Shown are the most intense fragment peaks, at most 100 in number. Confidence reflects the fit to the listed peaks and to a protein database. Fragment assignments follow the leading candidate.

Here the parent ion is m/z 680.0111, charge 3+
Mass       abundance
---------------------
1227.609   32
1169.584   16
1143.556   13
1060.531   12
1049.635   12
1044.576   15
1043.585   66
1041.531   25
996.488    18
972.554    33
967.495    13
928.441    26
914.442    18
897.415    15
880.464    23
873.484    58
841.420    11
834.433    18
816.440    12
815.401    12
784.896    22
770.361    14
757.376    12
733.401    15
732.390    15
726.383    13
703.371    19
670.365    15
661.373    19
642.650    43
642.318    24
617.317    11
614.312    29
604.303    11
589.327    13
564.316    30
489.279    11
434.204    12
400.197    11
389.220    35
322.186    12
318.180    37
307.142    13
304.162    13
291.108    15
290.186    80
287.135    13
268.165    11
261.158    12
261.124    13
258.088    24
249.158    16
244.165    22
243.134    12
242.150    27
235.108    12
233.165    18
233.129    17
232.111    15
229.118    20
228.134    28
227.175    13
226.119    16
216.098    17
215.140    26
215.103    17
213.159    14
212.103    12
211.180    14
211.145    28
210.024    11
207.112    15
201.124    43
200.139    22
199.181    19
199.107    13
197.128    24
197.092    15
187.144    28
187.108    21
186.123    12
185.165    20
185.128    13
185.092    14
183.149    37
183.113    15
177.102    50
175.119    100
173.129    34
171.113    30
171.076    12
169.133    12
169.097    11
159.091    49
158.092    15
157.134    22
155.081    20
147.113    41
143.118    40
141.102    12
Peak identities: 175.119 = y(1) +R, 304.162 = y(2) +E, 589.327 = y(5) +TLA, 726.383 = y(6) +H, 841.420 = y(7) +D, 928.441 = y(8) +S, 1041.531 = y(9) +L, 1169.584 = y(10) +Q, 784.896 = y(13)++ +WNV, 834.433 = y(14)++ +V, 914.442 = y(15)++ +C[Carbamidomethyl], 642.318 = y(16)+++ +P, 211.145 = b(2) +LP, 770.361 = b(6), 158.092 = y(1)-NH3, 287.135 = y(2)-NH3, 183.149 = a(2), 159.091 = immonium W, 642.650 = y(16)+++ isotope
Putative peptide: LPC[Carbamidomethyl]VWNVQLSDHTLAER
Chance of being right: 99%
Molecular formula: C89H140N26O27S | Calculated mass: 2037.0102 Da | Matched intensity: 23% | Backbone bonds with an ion: 13 of 16 | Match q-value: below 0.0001 | Source protein: Xylosyl- and glucuronyltransferase LARGE2 (LARGE2, Q8N3Y3) | Organism: Homo sapiens | Residues the ladder does not order: W5-N6, T13-A15

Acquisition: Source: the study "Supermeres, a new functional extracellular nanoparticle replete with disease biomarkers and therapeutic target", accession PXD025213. Taxonomy: Homo sapiens. Digestion was done with trypsin. Acquisition details: instrument Q Exactive Plus, fragmentation HCD.